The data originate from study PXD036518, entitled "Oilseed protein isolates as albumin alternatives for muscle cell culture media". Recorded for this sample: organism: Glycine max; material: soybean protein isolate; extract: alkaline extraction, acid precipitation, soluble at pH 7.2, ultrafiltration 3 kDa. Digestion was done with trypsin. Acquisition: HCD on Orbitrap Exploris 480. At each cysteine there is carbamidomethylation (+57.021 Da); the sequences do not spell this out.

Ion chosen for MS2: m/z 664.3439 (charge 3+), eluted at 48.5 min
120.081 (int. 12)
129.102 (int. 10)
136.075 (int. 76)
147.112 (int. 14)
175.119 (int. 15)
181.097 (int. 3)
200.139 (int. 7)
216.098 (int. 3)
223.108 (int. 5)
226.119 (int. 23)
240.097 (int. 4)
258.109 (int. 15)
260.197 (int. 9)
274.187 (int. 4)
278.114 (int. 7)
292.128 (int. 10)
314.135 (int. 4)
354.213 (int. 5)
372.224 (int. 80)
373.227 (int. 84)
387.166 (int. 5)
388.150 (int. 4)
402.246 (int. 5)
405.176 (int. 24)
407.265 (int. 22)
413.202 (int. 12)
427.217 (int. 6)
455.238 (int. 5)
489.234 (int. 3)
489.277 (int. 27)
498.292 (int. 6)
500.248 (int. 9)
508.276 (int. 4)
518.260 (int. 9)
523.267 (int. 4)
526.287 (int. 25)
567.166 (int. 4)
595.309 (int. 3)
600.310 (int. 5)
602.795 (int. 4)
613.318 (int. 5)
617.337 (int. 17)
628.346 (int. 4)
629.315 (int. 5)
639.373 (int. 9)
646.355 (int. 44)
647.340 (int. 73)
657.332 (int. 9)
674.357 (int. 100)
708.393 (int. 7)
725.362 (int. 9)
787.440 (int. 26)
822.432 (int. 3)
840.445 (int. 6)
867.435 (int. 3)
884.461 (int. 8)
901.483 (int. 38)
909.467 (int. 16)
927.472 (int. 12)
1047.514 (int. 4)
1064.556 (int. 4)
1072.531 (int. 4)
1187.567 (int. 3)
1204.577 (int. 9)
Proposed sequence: IPSEVLSNSYNLGQSQVR, almost certain
Mods: none
Formula: C85H139N25O30
Error: -1.1 ppm
Explained intensity: 48%
Bond coverage: 13 of 17
Measured neutral mass: 1990.010 Da
Cleavage: one end was not made by the enzyme
Peak labels:
136.075  imm Y
175.119  y1
216.098  int(QS)
274.187  y2
278.114  int(YN)
314.135  int(PSE)
402.246  y3
413.202  int(PSEV)
427.217  b4
489.277  y4
498.292  a5
508.276  b5-H2O
526.287  b5
600.310  y5-NH3
613.318  int(PSEVLS)
617.337  y5
639.373  b6
657.332  y6-NH3
674.357  y6
708.393  b7-H2O
787.440  y7
822.432  b8-H2O
840.445  b8
884.461  y8-NH3
901.483  y8
909.467  b9-H2O
927.472  b9
1047.514  y9-NH3
1064.556  y9
1072.531  b10-H2O
1187.567  b11-NH3
1204.577  b11